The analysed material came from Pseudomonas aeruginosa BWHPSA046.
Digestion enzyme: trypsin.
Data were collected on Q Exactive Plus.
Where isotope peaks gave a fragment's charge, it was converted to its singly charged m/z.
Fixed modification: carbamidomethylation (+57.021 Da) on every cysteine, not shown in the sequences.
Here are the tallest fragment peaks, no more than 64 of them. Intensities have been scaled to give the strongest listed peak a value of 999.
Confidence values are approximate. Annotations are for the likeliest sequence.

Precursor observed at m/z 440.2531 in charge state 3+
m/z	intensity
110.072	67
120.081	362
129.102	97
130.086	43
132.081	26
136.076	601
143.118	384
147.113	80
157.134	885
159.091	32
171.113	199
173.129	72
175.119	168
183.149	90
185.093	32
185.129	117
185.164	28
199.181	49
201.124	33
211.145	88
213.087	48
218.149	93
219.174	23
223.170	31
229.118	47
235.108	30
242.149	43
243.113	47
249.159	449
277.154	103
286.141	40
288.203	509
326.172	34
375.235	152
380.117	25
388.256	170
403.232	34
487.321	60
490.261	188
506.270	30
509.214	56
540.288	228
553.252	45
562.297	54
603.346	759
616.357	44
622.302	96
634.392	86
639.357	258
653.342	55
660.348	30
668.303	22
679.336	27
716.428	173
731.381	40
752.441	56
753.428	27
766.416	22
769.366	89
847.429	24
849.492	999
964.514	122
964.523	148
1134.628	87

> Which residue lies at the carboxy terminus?
R = arginine.

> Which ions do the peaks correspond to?
849.492	y7
157.134	a2
288.203	y2
639.357	y5
540.288	y4
175.119	y1
964.523	y8
185.129	b2
1134.628	y10
110.072	imm. H
752.441	y6
562.297	internal-PLVHD
242.149	b3
286.141	internal-GID
403.232	y3
326.172	internal-IDP

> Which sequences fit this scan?
AIGIDPLVHDIR
Posterior probability: 99%

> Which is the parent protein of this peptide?
Glycine--tRNA ligase alpha subunit (glyQ, Q9I7B7), residues 106 to 117.

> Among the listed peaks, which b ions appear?
b2 and b3.

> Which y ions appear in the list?
y1, y2, y3, y4, y5, y6, y7, y8 and y10.